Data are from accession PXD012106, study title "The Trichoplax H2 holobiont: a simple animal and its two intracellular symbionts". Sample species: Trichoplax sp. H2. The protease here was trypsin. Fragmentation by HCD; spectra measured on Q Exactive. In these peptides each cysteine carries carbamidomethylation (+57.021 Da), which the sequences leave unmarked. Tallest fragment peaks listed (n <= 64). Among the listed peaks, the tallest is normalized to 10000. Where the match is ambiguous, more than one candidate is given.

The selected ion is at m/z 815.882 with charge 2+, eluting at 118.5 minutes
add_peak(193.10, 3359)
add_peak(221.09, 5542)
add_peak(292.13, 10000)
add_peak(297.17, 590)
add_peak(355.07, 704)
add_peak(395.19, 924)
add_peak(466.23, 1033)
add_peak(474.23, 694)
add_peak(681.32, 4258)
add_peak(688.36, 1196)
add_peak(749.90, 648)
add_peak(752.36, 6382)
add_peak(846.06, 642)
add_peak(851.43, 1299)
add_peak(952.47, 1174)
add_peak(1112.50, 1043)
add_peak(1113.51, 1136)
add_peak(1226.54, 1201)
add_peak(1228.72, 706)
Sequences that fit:
1) GYALNCTVASQAM(ox)TK [0.99]
Mods: oxidation on M13; Monoisotopic mass: 1629.7491 Da; Share of listed intensity explained: 91%; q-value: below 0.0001; Protein match: T-complex protein 1 subunit alpha (TRIADDRAFT_63350, B3S2A0)
Marked peaks: 193.10 [a2]; 221.09 [b2]; 292.13 [b3]; 395.19 [y3]; 466.23 [y4]; 681.32 [y6]; 688.36 [y7-CH4SO]; 752.36 [y7]; 851.43 [y8]; 952.47 [y9]; 1112.50 [y10]; 1113.51 [y10 iso1]; 1226.54 [y11]